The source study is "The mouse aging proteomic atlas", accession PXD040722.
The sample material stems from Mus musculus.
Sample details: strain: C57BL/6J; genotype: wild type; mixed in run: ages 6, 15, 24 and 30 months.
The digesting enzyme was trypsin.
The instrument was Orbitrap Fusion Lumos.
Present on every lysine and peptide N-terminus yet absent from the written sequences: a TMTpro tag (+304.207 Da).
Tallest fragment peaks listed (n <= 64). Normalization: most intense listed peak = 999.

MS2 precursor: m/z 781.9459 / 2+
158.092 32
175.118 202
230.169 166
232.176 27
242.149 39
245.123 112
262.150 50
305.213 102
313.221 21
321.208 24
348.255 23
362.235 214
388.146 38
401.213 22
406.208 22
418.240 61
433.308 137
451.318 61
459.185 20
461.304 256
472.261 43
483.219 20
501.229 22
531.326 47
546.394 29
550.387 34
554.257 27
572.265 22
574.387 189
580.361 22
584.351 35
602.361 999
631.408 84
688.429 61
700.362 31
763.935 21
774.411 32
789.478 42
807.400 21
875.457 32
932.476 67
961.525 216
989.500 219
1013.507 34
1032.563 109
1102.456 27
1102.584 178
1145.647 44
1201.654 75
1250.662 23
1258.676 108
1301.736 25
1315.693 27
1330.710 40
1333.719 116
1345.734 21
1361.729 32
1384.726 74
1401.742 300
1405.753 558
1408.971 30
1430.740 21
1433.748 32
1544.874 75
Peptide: GVLGGTGDALGVSR (99%)
Modified residues: only the fixed ones | Calculated mass: 1561.8749 Da | Precursor error: +1.5 ppm | Explained intensity: 63% | Bond coverage: 11 of 13 | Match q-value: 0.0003 | Protein match: Peroxisomal ATPase PEX6 (Pex6, Q99LC9) | Neutral mass: 1561.877 Da
Labelled peaks: {"y1-NH3": 158.092, "y1": 175.118, "int. ALG": 242.149, "y2-NH3": 245.123, "y2": 262.150, "tag ion": 305.213, "b1": 362.235, "y4-NH3": 401.213, "y4": 418.240, "a2": 433.308, "b2": 461.304, "y5": 531.326, "a3": 546.394, "b3": 574.387, "y6-H2O": 584.351, "y6": 602.361, "b4": 631.408, "b5": 688.429, "y7-NH3": 700.362, "y8": 774.411, "b6": 789.478, "y9": 875.457, "y10": 932.476, "b8": 961.525, "y11": 989.500, "b9": 1032.563, "y12": 1102.584, "b10": 1145.647, "y13": 1201.654, "b12": 1301.736}